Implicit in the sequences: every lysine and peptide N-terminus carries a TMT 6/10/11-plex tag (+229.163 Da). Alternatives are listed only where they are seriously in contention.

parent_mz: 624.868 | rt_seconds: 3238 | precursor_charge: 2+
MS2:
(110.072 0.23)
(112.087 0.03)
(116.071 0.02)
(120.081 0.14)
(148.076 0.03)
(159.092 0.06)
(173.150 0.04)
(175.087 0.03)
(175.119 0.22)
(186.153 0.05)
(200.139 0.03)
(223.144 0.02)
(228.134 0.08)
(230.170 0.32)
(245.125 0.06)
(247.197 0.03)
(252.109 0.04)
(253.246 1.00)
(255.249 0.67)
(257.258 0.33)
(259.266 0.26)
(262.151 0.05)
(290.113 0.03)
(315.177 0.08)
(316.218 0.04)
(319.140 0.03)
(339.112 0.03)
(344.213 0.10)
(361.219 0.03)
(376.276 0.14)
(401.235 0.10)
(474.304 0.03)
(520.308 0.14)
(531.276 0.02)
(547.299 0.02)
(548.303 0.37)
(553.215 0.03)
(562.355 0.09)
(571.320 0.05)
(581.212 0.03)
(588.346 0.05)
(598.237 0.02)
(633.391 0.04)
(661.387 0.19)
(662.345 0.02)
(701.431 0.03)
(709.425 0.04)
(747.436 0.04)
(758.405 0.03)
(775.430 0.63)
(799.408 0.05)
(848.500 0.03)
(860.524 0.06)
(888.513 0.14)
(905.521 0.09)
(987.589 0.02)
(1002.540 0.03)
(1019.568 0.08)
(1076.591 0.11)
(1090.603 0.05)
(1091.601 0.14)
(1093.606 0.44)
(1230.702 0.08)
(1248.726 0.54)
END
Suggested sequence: NGFINLVSR - high
Modifications: only the fixed ones | Chemical formula: C53[13C]4H94N15[15N]O15 | Explained intensity: 45% | Bond coverage: 8 of 8 | Neutral mass: 1247.721 Da | Residues the ladder does not order: none
What each peak is: {"112.09": "Imm-R-NH3", "120.08": "Imm-F", "175.12": "y(1)", "230.17": "cleaved tag", "245.13": "y(2)-NH3", "262.15": "y(2)", "316.22": "a(1)", "344.21": "b(1)", "361.22": "y(3)", "401.24": "b(2)", "474.30": "y(4)", "520.31": "a(3)", "531.28": "b(3)-NH3", "548.30": "b(3)", "571.32": "y(5)-NH3", "588.35": "y(5)", "633.39": "a(4)", "661.39": "b(4)", "701.43": "y(6)", "747.44": "a(5)", "758.41": "b(5)-NH3", "775.43": "b(5)", "848.50": "y(7)", "860.52": "a(6)", "888.51": "b(6)", "905.52": "y(8)", "987.59": "b(7)", "1248.73": "parent"}

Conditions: Source species: Lathyrus oleraceus subsp. oleraceus. Recorded for this sample: material: seed protein isolate. The sample was digested using trypsin. What were the spectra measured on? Q Exactive.